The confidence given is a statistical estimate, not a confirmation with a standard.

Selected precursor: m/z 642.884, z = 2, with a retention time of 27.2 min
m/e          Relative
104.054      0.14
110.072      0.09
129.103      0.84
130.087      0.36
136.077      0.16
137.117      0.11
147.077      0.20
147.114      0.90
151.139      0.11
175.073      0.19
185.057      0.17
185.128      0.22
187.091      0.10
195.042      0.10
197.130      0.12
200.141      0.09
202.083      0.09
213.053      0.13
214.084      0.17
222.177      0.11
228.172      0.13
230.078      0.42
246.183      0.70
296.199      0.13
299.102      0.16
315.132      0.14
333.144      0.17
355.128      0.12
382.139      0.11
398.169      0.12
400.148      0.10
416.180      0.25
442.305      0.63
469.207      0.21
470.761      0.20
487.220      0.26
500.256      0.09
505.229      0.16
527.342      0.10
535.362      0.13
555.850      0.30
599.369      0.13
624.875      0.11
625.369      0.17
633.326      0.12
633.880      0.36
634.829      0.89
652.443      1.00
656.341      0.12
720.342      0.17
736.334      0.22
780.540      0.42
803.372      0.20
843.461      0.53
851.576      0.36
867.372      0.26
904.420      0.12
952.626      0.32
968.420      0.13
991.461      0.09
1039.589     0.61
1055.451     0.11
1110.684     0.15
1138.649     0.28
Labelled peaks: y1 +K 147.114, y2 +V 246.183, y4 +PV 442.305, y6 +PL 652.443, y7 +K 780.540, y8 +A 851.576, y9 +T 952.626, y10++ +T 527.342, y11 +G 1110.684, y11++ 555.850, y12++ +S 599.369, b2 +SS 175.073, b4 +GT 333.144, b6 +TA 505.229, b7 +K 633.326, b9 +PL 843.461, b10++ +P 470.761, b11 +V 1039.589, b12 +V 1138.649, y1-H2O 129.103, y1-NH3 130.087, y2-H2O 228.172, b3-H2O 214.084, b4-H2O 315.132, b5-H2O 416.180, b6-H2O 487.220, a2 147.077, p-H2O++ 633.880, int PV 197.130, int AK 200.141, int PVV 296.199
Putative peptide: SSGTTAKPLPVVK
Match confidence: confident
Mods: none | Chemical formula: C57H101N15O18 | Calculated mass: 1283.7449 Da | Matched intensity: 65% | Bond coverage: 11 of 12 | From protein: Zinc finger protein 318 (ZNF318, Q5VUA4) | Protein positions: 1381-1393 | Taxon: Homo sapiens | Precursor neutral mass: 1283.753 Da

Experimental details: Origin (species): Homo sapiens. Recorded for this sample: extract: whole proteome; method: triplex SILAC (light/medium/heavy), basic reversed-phase fractionation, Q Exactive; silac mix: light DMSO, medium lenalidomide 1 uM, heavy lenalidomide 10 uM; fraction: 20. Cleaved with trypsin. Fragmentation | HCD.